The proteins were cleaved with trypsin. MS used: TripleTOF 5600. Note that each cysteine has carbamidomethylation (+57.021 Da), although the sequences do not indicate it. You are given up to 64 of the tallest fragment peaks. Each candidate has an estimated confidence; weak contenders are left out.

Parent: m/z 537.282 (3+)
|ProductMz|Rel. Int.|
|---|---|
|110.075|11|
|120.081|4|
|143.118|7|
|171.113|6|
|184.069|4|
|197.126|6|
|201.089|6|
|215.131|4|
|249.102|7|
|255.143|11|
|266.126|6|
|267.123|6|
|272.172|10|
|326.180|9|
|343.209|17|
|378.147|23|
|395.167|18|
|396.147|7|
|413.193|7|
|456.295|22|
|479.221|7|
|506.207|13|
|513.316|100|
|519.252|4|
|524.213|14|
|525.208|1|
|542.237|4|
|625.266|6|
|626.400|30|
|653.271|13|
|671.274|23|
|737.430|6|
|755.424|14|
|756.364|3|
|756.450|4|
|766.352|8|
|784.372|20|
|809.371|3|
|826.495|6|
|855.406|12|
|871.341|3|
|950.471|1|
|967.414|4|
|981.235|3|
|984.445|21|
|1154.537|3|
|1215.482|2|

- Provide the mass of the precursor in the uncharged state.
  1608.824 Da, which is the difference m/z − 1.00728 multiplied by 3.

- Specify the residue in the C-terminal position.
  R (arginine).

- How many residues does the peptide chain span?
  A total of 14 residues.

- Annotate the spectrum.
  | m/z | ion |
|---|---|
| 272.172 | y2 +PR |
| 343.209 | y3 +A |
| 456.295 | y4 +L |
| 513.316 | y5 +G |
| 626.400 | y6 +L |
| 396.147 | b3 +EEH |
| 524.213 | b4 +Q |
| 671.274 | b5 +F |
| 784.372 | b6 +L |
| 855.406 | b7 +A |
| 984.445 | b8 +E |
| 1154.537 | b10 +LG |
| 255.143 | y2-NH3 |
| 326.180 | y3-NH3 |
| 737.430 | y7-H2O |
| 378.147 | b3-H2O |
| 506.207 | b4-H2O |
| 653.271 | b5-H2O |
| 766.352 | b6-H2O |
| 967.414 | b8-NH3 |
| 756.364 | a6 |
| 143.118 | int. LG-CO |
| 171.113 | int. LG |
| 201.089 | int. AE |
| 266.126 | int. HQ |
| 395.167 | int. EHQ |
| 413.193 | int. HQF |
| 542.237 | int. EHQF |
| 120.081 | imm F |

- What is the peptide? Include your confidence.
    EEHQFLAELGLAPR 99%

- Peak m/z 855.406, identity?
  The ion b7 gives the peak at m/z 855.406; it corresponds to the first 7 residues (EEHQFLA), charge 1+.

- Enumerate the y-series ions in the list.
  y2, y3, y4, y5 and y6.

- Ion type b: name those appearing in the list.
  b3, b4, b5, b6, b7, b8 and b10.